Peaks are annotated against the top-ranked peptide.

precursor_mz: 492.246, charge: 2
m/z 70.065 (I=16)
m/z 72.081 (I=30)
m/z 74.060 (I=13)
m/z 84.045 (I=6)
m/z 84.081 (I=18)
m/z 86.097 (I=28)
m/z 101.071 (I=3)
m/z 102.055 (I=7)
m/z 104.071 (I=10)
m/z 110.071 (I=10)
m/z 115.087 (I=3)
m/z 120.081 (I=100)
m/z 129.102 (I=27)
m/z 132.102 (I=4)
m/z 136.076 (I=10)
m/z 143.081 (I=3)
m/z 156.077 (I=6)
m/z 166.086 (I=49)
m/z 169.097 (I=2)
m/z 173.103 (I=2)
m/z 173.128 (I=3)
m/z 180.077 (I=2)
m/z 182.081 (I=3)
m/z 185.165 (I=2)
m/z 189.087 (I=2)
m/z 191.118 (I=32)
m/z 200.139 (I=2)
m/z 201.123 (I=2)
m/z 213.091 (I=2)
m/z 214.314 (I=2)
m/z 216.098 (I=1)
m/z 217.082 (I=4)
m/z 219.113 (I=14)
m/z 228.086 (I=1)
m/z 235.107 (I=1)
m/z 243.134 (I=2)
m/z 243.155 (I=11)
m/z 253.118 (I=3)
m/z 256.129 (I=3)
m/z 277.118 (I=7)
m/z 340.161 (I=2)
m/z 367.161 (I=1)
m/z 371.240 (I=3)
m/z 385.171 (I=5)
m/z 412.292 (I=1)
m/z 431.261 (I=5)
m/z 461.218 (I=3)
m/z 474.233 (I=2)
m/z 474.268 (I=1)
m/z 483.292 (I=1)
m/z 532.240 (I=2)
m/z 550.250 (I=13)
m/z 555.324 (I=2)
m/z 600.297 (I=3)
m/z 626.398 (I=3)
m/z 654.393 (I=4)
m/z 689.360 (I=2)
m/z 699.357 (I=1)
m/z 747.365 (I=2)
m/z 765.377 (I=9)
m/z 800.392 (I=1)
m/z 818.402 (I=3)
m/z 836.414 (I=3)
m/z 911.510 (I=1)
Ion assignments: 166.086 is y1, 550.250 is y5, 765.377 is y7, 836.414 is y8, 219.113 is b2, 689.360 is b7, 818.402 is b8, 277.118 is y2-H2O, 532.240 is y5-H2O, 747.365 is y7-H2O, 800.392 is b8-H2O, 191.118 is a2, 169.097 is int. PA, 189.087 is int. SE-CO, 217.082 is int. SE, 256.129 is int. PAS, 385.171 is int. PASE, 70.065 is P immonium, 84.045 is E-H2O immonium, 84.081 is K-NH3 immonium, 102.055 is E immonium, 120.081 is F immonium
Rank 1: FASKPASEF (near certain)
Modifications: none | Molecular formula: C46H66N10O14 | Theoretical neutral mass: 982.4760 Da | From protein: Integrin alpha-L (ITGAL, P20701) | Taxon: Homo sapiens | Stretches of unproven order: S3-K4, P5-S7

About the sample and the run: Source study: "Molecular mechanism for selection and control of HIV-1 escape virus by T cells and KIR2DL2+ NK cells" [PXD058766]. The study's record names Homo sapiens and Human immunodeficiency virus 1. Recorded for this sample: strain: CD4.221-C*12:02; material: B lymphoblastoid cells; treatment: HIV-1 NL4-3 PolV472A infection; genotype: virus Pol V472A mutant; time: 3 days post infection; extract: HLA class I peptides (W6/32 immunoprecipitation); fraction: odd fraction pool. A protease was not used on the sample before the peptides were measured. Which instrument? Q Exactive HF.